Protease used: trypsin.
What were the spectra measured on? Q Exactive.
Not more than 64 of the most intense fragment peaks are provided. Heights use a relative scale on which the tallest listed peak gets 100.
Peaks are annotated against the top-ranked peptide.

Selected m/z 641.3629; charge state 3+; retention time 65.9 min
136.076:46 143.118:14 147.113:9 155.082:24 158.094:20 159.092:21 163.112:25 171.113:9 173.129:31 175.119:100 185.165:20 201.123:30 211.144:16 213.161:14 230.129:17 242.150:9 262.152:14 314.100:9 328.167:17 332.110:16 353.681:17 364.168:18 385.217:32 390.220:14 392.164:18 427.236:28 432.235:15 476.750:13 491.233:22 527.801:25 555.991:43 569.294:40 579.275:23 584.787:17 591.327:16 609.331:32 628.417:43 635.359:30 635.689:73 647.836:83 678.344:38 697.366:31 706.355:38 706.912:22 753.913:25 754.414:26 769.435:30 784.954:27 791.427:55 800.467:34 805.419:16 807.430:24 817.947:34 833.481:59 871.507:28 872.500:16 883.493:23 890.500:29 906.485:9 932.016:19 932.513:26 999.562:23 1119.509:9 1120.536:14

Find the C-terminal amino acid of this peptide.
R, arginine.

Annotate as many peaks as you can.
y1-NH3 at 158.094, immonium W at 159.092, y1 at 175.119, b3 at 385.217, y5 at 628.417, prec-H2O+++ at 635.359, prec-NH3+++ at 635.689, b11++ at 647.836, b12++ at 697.366, b13++ at 753.913, b13++ iso1 at 754.414, y13++ at 769.435, y7 at 800.467, b6-NH3 at 807.430, b14++ at 817.947, y8 at 871.507, y15++ at 883.493, b7-NH3 at 906.485, y9 at 999.562

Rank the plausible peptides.
RLDRPWVQAGDVLQLR
P(correct): 99%

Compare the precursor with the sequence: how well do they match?
From the calculated m/z, 641.3621, an error of +1.2 ppm follows.

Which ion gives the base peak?
Identity of m/z 175.119: y1 - the last residue (R), charge 1+.